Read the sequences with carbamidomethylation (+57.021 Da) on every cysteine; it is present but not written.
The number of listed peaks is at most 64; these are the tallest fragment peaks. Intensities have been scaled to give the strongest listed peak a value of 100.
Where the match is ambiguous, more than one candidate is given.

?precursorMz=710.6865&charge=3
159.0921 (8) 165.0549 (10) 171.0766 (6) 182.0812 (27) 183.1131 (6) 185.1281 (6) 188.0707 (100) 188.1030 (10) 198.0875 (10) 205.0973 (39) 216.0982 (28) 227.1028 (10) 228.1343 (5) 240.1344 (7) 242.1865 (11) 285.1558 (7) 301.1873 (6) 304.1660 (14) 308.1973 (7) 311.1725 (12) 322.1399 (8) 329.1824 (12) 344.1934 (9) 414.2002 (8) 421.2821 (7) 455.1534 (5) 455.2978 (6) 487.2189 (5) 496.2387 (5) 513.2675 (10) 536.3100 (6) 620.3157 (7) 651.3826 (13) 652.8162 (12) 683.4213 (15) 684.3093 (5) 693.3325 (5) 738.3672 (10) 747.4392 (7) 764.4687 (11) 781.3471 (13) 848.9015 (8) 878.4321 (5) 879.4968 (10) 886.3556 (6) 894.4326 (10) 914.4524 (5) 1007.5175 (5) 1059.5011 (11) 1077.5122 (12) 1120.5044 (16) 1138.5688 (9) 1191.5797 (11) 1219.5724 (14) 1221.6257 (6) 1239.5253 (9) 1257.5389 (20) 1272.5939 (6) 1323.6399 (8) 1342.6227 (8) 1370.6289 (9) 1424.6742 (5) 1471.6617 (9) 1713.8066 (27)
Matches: {"NTLKPTSEAGNNDEKNIVW": "90%"}
Modifications: none
Chemical formula: C91H144N26O33
Error: -0.6 ppm
Share of listed intensity explained: 29%
Backbone bonds with an ion: 7 of 18
Protein: Large ribosomal subunit protein mL37 (mrpl-37, O18199)
Position in protein: 370-388
Residues the ladder does not order: N1-T2, K4-D13, K15-N16
Marked peaks: immonium W 159.0921, a2 188.1030, b2-H2O 198.0875, y1 205.0973, b2 216.0982, a3 301.1873, y2 304.1660, b3-H2O 311.1725, b3 329.1824, internal KNIV 455.2978, internal NDEK 487.2189, b16-NH3 2+ 848.9015, b13 1342.6227, y12-H2O 1370.6289, b14 1471.6617, b16 1713.8066

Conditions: Source organism: Caenorhabditis elegans. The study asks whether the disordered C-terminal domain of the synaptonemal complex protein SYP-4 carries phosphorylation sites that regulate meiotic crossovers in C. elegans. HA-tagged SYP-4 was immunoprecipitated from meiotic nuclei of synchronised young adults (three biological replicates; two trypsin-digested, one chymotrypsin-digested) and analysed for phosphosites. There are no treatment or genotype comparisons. Experimental condition: strain: syp-4::ha(ie29); gfp::cosa-1(meIs8); genotype: HA-tagged SYP-4, GFP-tagged COSA-1; material: meiotic nuclei from germline; time: young adult (48 hours after L1); medium: peptone-enriched nematode growth medium with E. coli OP50; treatment: bait: anti-HA antibody (SYP-4::HA); extract: anti-HA immunoprecipitation, in-gel digestion. Digest: chymotrypsin.